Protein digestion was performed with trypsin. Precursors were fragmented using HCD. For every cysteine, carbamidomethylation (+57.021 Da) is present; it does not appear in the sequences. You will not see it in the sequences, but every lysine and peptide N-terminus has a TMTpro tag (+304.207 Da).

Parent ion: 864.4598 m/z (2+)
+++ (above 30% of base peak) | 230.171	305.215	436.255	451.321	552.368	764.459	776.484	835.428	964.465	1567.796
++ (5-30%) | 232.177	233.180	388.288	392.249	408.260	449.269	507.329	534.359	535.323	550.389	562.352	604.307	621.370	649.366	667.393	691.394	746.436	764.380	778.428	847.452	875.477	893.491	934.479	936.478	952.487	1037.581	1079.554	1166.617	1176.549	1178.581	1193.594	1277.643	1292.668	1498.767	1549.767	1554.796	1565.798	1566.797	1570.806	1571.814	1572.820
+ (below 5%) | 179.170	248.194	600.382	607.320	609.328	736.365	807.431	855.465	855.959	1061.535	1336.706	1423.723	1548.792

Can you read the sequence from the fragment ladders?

The 2+ precursor at m/z 864.4598 corresponds to a neutral mass of 1726.905 Da.

The y series goes from the C-terminus, and its starting value is water plus a proton (19.018):
y1 451.321: +432.303 = K(+304.21)
y2 552.368: +101.047 = T
y3 667.393: +115.025 = D
y5 893.491: +226.098 = a mass that would fit E + P
y ion 1079.554: +186.063 = a mass that would fit W, or A + D, or E + G
y ion 1193.594: +114.040 = N
y ion 1292.668: +99.074 = V
Spacing between the final y ion and MH+: 435.24 = M with the terminal +304.21

b ions read from the N-terminal end; the starting point is a proton (1.007):
b1 436.255: +435.248 = M with the terminal +304.21
b2 535.323: +99.068 = V
b3 649.366: +114.043 = N
b ion 835.428: +186.062 = a mass that would fit W, or A + D, or E + G
b ion 964.465: +129.037 = E
b ion 1061.535: +97.070 = P
b ion 1176.549: +115.014 = D
Step from the last b ion to MH+ less water: 533.35 = a mass that would fit K(+304.21) + T

Reading, N- to C-terminus: MVN[186.062 Da]EPDTK (unresolved stretches are given as masses).

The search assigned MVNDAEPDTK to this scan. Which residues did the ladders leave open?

- DA: calculated 186.064, observed 186.062
The whole peptide comes to 1726.906 Da, against 1726.905 measured.

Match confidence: almost certain
Identified fragments: tag ion at 305.22 | a1 at 408.26 | b1 at 436.26 | y1 at 451.32 | a2 at 507.33 | y2-H2O at 534.36 | b2 at 535.32 | y2 at 552.37 | a3 at 621.37 | b3 at 649.37 | y3 at 667.39 | y4-H2O at 746.44 | a5 at 807.43 | b5 at 835.43 | p-H2O^2 at 855.47 | y5-H2O at 875.48 | y5 at 893.49 | a6 at 936.48 | b6 at 964.47 | b7 at 1061.54 | y7 at 1079.55 | b8 at 1176.55 | y8 at 1193.59 | y9 at 1292.67